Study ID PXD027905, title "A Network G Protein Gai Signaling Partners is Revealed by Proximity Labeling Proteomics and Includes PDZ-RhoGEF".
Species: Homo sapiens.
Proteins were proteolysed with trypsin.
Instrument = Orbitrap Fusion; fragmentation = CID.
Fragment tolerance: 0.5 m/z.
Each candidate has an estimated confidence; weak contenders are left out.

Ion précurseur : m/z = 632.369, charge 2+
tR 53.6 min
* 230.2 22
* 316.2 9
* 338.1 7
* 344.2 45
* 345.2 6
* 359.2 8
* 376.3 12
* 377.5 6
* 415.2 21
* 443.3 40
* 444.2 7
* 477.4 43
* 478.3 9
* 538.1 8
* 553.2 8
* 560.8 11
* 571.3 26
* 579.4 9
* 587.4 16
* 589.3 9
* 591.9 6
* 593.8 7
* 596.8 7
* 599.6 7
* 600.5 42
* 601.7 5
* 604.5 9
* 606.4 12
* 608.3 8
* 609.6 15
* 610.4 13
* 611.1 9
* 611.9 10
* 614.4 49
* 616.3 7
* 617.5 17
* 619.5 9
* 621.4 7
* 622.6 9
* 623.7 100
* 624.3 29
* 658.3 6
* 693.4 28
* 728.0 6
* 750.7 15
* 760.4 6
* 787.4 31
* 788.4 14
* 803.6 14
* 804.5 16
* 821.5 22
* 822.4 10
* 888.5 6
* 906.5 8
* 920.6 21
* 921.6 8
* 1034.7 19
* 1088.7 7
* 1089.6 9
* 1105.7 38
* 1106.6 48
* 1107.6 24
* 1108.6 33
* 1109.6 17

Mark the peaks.
376.3 y1+
477.4 y2+
606.4 y3+
693.4 y4+
821.5 y5+
920.6 y6+
344.2 b1+
443.3 b2+
571.3 b3+
658.3 b4+
787.4 b5+
888.5 b6+
359.2 y1-NH3+
589.3 y3-NH3+
553.2 b3-H2O+
316.2 a1+
415.2 a2+
623.7 p-H2O++
444.2 b2+ isotope
478.3 y2+ isotope
788.4 b5+ isotope
822.4 y5+ isotope
921.6 y6+ isotope

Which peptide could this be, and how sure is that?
{"[+229.1629]-NVQSETK[+229.1629]": 0.99}

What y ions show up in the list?
y1, y2, y3, y4, y5 and y6.